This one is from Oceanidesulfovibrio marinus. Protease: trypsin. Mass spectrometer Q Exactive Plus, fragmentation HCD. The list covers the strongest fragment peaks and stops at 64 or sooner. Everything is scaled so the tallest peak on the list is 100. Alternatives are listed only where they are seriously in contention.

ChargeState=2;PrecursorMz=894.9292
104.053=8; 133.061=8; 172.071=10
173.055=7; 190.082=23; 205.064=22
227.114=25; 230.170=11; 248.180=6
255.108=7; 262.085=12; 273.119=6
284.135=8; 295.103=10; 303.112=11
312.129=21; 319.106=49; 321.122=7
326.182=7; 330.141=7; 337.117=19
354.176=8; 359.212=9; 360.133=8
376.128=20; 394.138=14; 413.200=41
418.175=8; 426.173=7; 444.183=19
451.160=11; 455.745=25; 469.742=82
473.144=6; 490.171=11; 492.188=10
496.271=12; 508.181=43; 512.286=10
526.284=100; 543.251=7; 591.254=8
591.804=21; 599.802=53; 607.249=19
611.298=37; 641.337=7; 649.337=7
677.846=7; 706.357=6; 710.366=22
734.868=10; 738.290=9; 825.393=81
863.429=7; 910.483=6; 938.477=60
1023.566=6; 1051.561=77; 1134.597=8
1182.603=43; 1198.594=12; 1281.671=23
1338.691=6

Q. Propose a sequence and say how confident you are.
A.
- [+229.1629]-EHDVDILMVGGGM[+15.9949]GN (firm, 99%)

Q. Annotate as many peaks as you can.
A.
- 133.061: y_1+
- 190.082: y_2+
- 337.117: y_3+
- 394.138: y_4+
- 451.160: y_5+
- 508.181: y_6+
- 607.249: y_7+
- 738.290: y_8+
- 359.212: b_1+
- 496.271: b_2+
- 611.298: b_3+
- 710.366: b_4+
- 825.393: b_5+
- 938.477: b_6+
- 1051.561: b_7+
- 526.284: b_7++
- 1182.603: b_8+
- 591.804: b_8++
- 1281.671: b_9+
- 641.337: b_9++
- 1338.691: b_10+
- 172.071: y_2-H2O+
- 173.055: y_2-NH3+
- 273.119: y_3-CH4SO+
- 319.106: y_3-H2O+
- 330.141: y_4-CH4SO+
- 376.128: y_4-H2O+
- 444.183: y_6-CH4SO+
- 543.251: y_7-CH4SO+
- 910.483: a_6+
- 1023.566: a_7+
- 205.064: int GM[+15.9949]
- 262.085: int GGM[+15.9949]
- 104.053: immonium M
- 230.170: cleaved tag

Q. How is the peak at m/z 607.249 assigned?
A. Identity of m/z 607.249: y_7+ - the last 7 residues (VGGGMGN), charge 1+.